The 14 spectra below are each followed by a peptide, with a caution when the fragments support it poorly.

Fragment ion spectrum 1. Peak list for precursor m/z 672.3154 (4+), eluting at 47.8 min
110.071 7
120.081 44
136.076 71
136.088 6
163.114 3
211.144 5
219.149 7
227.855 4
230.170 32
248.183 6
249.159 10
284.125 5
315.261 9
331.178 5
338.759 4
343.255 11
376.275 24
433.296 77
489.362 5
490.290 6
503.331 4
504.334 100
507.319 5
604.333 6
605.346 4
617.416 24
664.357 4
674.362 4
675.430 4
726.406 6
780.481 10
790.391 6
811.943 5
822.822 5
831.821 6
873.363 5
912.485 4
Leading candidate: none found

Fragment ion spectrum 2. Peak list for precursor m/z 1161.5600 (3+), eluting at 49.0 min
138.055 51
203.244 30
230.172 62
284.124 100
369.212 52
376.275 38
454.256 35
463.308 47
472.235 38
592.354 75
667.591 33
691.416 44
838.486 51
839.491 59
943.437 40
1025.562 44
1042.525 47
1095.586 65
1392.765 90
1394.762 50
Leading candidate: unassigned

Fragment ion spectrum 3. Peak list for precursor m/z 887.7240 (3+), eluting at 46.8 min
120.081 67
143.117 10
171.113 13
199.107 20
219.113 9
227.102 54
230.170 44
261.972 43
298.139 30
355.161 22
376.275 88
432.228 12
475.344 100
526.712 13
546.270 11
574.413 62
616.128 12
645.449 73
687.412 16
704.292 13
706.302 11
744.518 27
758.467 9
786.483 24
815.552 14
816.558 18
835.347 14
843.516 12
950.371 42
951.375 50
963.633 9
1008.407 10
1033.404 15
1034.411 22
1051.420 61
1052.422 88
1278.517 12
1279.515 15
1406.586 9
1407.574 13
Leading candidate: unassigned

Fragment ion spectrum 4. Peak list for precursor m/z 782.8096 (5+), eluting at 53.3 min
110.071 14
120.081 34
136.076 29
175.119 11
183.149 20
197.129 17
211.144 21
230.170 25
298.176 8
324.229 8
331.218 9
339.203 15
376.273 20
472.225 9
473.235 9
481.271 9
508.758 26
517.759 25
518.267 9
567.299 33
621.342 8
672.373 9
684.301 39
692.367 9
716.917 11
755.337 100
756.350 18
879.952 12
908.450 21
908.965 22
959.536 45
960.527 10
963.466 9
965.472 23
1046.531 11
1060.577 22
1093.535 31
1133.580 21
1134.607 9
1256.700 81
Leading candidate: (tmt)-HNPGGPSSAVPLLLSYFQGPEAGPVHLFTTYDRR
Confidence: high
What each peak is:
110.071 14 Imm-H
120.081 34 Imm-F
136.076 29 Imm-Y
175.119 11 y1
183.149 20 unassigned
197.129 17 unassigned
211.144 21 unassigned
230.170 25 intact tag
298.176 8 unassigned
324.229 8 int(PLL)
331.218 9 y2
339.203 15 unassigned
376.273 20 unassigned
472.225 9 unassigned
473.235 9 b8-H2O(2+)
481.271 9 b2
508.758 26 b9-H2O(2+)
517.759 25 b9(2+)
518.267 9 unassigned
567.299 33 b10(2+)
621.342 8 unassigned
672.373 9 b12(2+)
684.301 39 unassigned
692.367 9 b5
716.917 11 unassigned
755.337 100 unassigned
756.350 18 unassigned
879.952 12 y15(2+)
908.450 21 y16(2+)
908.965 22 unassigned
959.536 45 unassigned
960.527 10 unassigned
963.466 9 b8
965.472 23 unassigned
1046.531 11 unassigned
1060.577 22 unassigned
1093.535 31 unassigned
1133.580 21 b10
1134.607 9 unassigned
1256.700 81 unassigned

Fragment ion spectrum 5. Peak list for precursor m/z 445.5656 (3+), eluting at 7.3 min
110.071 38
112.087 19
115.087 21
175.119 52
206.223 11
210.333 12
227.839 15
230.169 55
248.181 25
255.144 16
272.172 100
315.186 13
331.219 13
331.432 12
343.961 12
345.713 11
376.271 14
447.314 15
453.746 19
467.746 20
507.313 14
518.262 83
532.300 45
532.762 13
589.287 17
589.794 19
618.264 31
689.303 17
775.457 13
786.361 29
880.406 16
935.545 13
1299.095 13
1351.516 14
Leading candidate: (tmt)-YRPAGC(cam)EPR
Confidence: high
What each peak is:
110.071 38 unassigned
112.087 19 Imm-R-NH3
115.087 21 unassigned
175.119 52 y1
206.223 11 unassigned
210.333 12 unassigned
227.839 15 unassigned
230.169 55 intact tag
248.181 25 unassigned
255.144 16 y2-NH3
272.172 100 y2
315.186 13 b3-NH3(2+)
331.219 13 unassigned
331.432 12 unassigned
343.961 12 unassigned
345.713 11 unassigned
376.271 14 unassigned
447.314 15 unassigned
453.746 19 unassigned
467.746 20 b6(2+)
507.313 14 unassigned
518.262 83 unassigned
532.300 45 b2-NH3
532.762 13 unassigned
589.287 17 unassigned
589.794 19 unassigned
618.264 31 y5
689.303 17 y6
775.457 13 unassigned
786.361 29 y7
880.406 16 unassigned
935.545 13 unassigned
1299.095 13 unassigned
1351.516 14 unassigned

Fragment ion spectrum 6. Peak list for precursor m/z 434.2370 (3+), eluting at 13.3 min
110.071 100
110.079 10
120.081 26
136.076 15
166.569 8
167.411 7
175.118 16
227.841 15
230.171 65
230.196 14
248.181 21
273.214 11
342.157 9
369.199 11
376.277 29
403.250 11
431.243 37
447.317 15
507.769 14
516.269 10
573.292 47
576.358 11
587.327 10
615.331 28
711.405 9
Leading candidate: (tmt)-NSPSLGFHGR
Confidence: high
What each peak is:
110.071 100 Imm-H
110.079 10 unassigned
120.081 26 Imm-F
136.076 15 unassigned
166.569 8 unassigned
167.411 7 unassigned
175.118 16 y1
227.841 15 unassigned
230.171 65 intact tag
230.196 14 unassigned
248.181 21 unassigned
273.214 11 unassigned
342.157 9 int(GFH)
369.199 11 y3
376.277 29 unassigned
403.250 11 a2
431.243 37 b2
447.317 15 unassigned
507.769 14 unassigned
516.269 10 y4
573.292 47 y5
576.358 11 unassigned
587.327 10 unassigned
615.331 28 b4
711.405 9 unassigned

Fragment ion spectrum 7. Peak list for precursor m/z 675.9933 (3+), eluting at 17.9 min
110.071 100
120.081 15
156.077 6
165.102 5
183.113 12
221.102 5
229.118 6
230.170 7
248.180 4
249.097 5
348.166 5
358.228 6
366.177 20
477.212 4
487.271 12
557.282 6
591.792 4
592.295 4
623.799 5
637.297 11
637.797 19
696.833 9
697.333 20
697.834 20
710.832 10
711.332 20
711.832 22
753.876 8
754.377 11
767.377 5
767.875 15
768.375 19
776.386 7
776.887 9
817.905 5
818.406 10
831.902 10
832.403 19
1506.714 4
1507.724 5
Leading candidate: none found

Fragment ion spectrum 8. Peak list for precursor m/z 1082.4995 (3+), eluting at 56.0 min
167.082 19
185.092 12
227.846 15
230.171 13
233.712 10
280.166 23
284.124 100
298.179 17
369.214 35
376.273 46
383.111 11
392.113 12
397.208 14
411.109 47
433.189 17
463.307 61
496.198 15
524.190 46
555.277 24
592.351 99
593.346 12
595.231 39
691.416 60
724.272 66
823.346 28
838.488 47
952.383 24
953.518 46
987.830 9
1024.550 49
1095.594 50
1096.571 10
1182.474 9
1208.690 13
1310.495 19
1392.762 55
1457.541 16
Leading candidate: unknown

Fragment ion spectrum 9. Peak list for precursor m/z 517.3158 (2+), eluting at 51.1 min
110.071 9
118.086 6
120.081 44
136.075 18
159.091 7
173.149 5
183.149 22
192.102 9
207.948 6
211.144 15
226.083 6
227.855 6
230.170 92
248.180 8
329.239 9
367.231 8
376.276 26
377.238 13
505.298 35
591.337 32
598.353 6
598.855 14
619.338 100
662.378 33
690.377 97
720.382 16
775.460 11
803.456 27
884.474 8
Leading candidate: no confident match

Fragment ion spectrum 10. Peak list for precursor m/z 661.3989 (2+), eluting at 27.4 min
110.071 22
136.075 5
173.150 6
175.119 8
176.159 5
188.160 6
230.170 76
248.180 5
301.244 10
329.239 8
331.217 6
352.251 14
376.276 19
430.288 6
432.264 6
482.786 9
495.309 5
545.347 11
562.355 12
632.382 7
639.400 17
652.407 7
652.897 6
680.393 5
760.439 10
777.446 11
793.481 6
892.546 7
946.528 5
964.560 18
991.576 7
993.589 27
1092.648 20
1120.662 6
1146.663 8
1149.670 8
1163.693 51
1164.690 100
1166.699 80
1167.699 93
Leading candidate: (tmt)-TTLSQWK(tmt)
Confidence: high
What each peak is:
110.071 22 unassigned
136.075 5 unassigned
173.150 6 unassigned
175.119 8 unassigned
176.159 5 unassigned
188.160 6 unassigned
230.170 76 intact tag
248.180 5 unassigned
301.244 10 unassigned
329.239 8 unassigned
331.217 6 b1
352.251 14 unassigned
376.276 19 y1
430.288 6 unassigned
432.264 6 b2
482.786 9 unassigned
495.309 5 unassigned
545.347 11 b3
562.355 12 y2
632.382 7 b4
639.400 17 unassigned
652.407 7 unassigned
652.897 6 unassigned
680.393 5 unassigned
760.439 10 b5
777.446 11 y4
793.481 6 unassigned
892.546 7 unassigned
946.528 5 unassigned
964.560 18 unassigned
991.576 7 y6
993.589 27 unassigned
1092.648 20 unassigned
1120.662 6 unassigned
1146.663 8 unassigned
1149.670 8 unassigned
1163.693 51 unassigned
1164.690 100 unassigned
1166.699 80 unassigned
1167.699 93 unassigned

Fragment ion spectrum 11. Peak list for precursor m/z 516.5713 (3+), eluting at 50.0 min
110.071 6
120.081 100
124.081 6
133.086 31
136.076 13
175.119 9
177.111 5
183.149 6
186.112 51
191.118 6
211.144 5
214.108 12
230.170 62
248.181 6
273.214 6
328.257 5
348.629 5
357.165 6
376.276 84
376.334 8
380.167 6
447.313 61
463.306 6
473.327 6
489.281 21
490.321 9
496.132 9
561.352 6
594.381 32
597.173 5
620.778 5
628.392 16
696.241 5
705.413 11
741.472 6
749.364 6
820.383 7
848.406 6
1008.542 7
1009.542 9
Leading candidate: none found

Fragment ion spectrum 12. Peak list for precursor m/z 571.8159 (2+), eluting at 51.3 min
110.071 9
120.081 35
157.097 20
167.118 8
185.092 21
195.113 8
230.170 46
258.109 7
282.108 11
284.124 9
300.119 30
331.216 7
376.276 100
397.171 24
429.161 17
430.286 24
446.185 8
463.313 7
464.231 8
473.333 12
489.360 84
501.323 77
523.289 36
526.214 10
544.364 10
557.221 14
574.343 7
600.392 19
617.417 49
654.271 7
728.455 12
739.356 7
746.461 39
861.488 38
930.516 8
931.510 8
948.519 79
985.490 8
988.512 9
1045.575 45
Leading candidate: (ac)-AAEADGPLK(tmt)
Confidence: low
What each peak is:
110.071 9 unassigned
120.081 35 unassigned
157.097 20 a2
167.118 8 unassigned
185.092 21 b2
195.113 8 unassigned
230.170 46 intact tag
258.109 7 unassigned
282.108 11 unassigned
284.124 9 unassigned
300.119 30 unassigned
331.216 7 unassigned
376.276 100 y1
397.171 24 unassigned
429.161 17 unassigned
430.286 24 unassigned
446.185 8 unassigned
463.313 7 unassigned
464.231 8 unassigned
473.333 12 unassigned
489.360 84 y2
501.323 77 unassigned
523.289 36 unassigned
526.214 10 unassigned
544.364 10 unassigned
557.221 14 b6
574.343 7 unassigned
600.392 19 unassigned
617.417 49 unassigned
654.271 7 b7
728.455 12 unassigned
739.356 7 unassigned
746.461 39 unassigned
861.488 38 unassigned
930.516 8 unassigned
931.510 8 unassigned
948.519 79 unassigned
985.490 8 unassigned
988.512 9 unassigned
1045.575 45 unassigned

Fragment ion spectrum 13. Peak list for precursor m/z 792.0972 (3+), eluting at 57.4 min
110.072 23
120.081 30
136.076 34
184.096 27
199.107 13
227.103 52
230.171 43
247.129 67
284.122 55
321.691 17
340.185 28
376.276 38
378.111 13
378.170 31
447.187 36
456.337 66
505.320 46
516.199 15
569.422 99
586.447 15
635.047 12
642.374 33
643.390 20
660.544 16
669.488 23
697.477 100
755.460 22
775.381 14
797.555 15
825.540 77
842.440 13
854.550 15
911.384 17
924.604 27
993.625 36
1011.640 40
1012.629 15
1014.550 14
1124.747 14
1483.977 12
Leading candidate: no reliable match

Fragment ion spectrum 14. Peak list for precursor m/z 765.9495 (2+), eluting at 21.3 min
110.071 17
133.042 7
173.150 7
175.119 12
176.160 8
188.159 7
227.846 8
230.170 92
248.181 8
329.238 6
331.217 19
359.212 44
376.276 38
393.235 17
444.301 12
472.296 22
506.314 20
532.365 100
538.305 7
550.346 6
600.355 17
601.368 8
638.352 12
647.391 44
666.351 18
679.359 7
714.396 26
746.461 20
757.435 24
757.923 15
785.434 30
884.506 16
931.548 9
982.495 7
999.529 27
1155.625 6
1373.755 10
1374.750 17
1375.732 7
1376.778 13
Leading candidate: (tmt)-EGQAVAVPSSK(tmt)
Confidence: high
What each peak is:
110.071 17 unassigned
133.042 7 unassigned
173.150 7 unassigned
175.119 12 unassigned
176.160 8 unassigned
188.159 7 unassigned
227.846 8 unassigned
230.170 92 intact tag
248.181 8 unassigned
329.238 6 unassigned
331.217 19 a1
359.212 44 b1
376.276 38 y1
393.235 17 unassigned
444.301 12 unassigned
472.296 22 unassigned
506.314 20 unassigned
532.365 100 unassigned
538.305 7 unassigned
550.346 6 y3
600.355 17 unassigned
601.368 8 unassigned
638.352 12 unassigned
647.391 44 y4
666.351 18 unassigned
679.359 7 unassigned
714.396 26 b5
746.461 20 y5
757.435 24 precursor-NH3(2+)
757.923 15 unassigned
785.434 30 b6
884.506 16 b7
931.548 9 unassigned
982.495 7 unassigned
999.529 27 unassigned
1155.625 6 b10
1373.755 10 unassigned
1374.750 17 unassigned
1375.732 7 unassigned
1376.778 13 unassigned

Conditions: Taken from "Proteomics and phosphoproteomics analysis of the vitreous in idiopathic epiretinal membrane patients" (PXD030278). The specimen is from Homo sapiens. Conditions of this sample: material: vitreous humor. Enzymatic digestion was performed using trypsin. Spectra were acquired by HCD fragmentation; the instrument was Orbitrap Exploris 480.